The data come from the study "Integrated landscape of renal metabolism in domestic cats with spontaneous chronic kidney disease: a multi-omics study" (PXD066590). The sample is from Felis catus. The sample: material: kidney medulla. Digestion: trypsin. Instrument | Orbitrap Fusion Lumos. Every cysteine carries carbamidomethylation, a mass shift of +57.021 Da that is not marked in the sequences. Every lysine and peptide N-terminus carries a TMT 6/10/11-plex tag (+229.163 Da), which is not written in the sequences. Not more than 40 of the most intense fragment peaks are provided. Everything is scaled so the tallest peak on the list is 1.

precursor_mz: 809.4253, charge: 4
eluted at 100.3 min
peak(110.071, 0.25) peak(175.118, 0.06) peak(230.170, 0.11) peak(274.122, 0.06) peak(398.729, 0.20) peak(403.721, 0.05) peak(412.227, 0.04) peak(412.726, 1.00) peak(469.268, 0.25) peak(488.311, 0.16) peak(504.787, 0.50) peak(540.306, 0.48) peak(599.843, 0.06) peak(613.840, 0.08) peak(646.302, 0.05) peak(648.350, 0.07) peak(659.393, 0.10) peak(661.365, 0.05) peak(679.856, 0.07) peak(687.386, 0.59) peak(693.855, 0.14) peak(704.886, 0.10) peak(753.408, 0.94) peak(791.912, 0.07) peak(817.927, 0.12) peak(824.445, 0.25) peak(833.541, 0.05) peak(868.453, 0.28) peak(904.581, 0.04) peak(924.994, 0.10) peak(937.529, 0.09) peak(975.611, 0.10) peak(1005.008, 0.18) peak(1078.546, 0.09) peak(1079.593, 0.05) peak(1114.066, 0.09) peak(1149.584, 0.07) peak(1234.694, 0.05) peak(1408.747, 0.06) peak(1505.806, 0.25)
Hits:
* LASGEHIAAFCLTEPSSGSDAASIKTR (99%)
Mods: only the fixed ones | Elemental formula: C133[13C]8H230N36[15N]2O46S | Error: -1.1 ppm | Protein: Acyl-CoA dehydrogenase family member 9 (ACAD9, A0ABI7WV24) | Protein positions: 169-195 | Order not fixed by the main ion series: L1-E5, G18-D20, S23-T26
Matched peaks: 110.071 (Imm-H); 175.118 (y1); 230.170 (cleaved tag); 274.122 (int CL); 403.721 (b6-H2O++); 412.726 (b6++); 469.268 (b7++); 488.311 (y7++); 504.787 (b8++); 540.306 (b9++); 613.840 (b10++); 659.393 (a5); 661.365 (y11++); 687.386 (b5); 693.855 (b11++); 704.886 (y12++); 753.408 (y13++); 791.912 (b13-H2O++); 817.927 (y14++); 824.445 (b6); 833.541 (y5); 868.453 (y15++); 904.581 (y6); 924.994 (y16++); 937.529 (b7); 975.611 (y7); 1005.008 (y17++); 1078.546 (y18++); 1079.593 (b9); 1114.066 (y19++); 1149.584 (y20++); 1234.694 (y10); 1408.747 (y12); 1505.806 (y13)